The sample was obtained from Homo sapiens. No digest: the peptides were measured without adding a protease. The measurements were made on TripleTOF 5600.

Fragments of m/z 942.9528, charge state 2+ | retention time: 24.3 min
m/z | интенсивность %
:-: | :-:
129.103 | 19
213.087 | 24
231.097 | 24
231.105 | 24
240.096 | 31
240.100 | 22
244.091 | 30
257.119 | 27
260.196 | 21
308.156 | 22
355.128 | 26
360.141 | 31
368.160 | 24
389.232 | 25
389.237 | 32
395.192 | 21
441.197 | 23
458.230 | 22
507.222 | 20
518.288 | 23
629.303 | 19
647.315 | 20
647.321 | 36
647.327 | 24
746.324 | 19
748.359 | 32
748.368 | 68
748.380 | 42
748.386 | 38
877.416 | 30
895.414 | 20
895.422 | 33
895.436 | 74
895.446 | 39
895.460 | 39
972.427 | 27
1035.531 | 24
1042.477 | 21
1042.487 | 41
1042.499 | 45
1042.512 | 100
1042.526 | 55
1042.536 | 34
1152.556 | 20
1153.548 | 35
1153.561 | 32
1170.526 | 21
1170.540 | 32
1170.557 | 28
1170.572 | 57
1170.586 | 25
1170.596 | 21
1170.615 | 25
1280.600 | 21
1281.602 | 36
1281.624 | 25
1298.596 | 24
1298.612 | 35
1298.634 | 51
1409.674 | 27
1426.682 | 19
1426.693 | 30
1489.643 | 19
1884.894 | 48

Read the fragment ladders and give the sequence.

For precursor m/z 942.9528 and charge 2+: neutral mass 1883.891 Da.

y ladder, read from the C-terminal end, beginning with water plus a proton (19.018):
y2 260.196: +241.178 = possibly K + L/I (order not shown)
y3 389.237: +129.041 = E
y4 518.288: +129.051 = E
y5 647.327: +129.039 = E
y6 748.368: +101.041 = T
y7 895.436: +147.068 = F
y8 1042.512: +147.076 = F
y9 1170.572: +128.060 = Q
y10 1298.634: +128.062 = Q
y11 1426.682: +128.048 = Q
MH+ - last y ion: 458.22 = a gap (residues unknown)

Combined: <gap 458.22>QQQFFTEEE<gap 241.178>. These steps give only the mass of each gap.

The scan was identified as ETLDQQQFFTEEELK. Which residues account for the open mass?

Gap 458.22 -> ETLD (458.201)
Gap 241.178 -> LK (241.179)
Calculated mass 1883.879 Da; observed 1883.891 Da.

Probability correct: 99%
Peak assignments:
y2	260.20
y3	389.24
y4	518.29
y5	647.33
y6	748.37
y7	895.44
y8	1042.51
y9	1170.57
y10	1298.63
y11	1426.68
b2	231.10
y1-H2O	129.10
y5-H2O	629.30
y7-H2O	877.42
y9-H2O	1152.56
y9-NH3	1153.55
y10-H2O	1280.60
y10-NH3	1281.60
y11-NH3	1409.67
b2-H2O	213.09
b4-H2O	441.20
b8-H2O	972.43
p	1884.89
TEE internal	360.14